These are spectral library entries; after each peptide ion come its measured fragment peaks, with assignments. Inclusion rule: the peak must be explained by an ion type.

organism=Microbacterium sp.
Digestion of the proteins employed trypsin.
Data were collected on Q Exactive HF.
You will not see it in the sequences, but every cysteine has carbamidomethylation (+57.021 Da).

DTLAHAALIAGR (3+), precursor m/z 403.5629
[
[86.097,100] "immonium L/I";
[88.040,10] "a1";
[110.072,42] "immonium H";
[175.119,17] "y1";
[189.087,52] "a2";
[209.103,44] "AH internal";
[232.142,14] "y2";
[280.141,15] "AHA internal";
[303.176,94] "y3";
[322.188,11] "LAH internal";
[416.261,51] "y4";
[529.344,19] "y5";
[600.383,17] "y6";
[671.419,52] "y7";
[680.333,13] "b7"
]
Est. probability: 0.99

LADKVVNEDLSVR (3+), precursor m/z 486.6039
[
[157.133,95] "a2";
[175.119,100] "y1";
[185.128,28] "b2";
[201.122,19] "LS internal";
[361.218,71] "y3";
[414.232,26] "ADKV internal";
[474.302,64] "y4";
[589.332,57] "y5";
[832.416,29] "y7";
[931.480,58] "y8";
[1030.556,23] "y9"
]
Est. probability: 0.99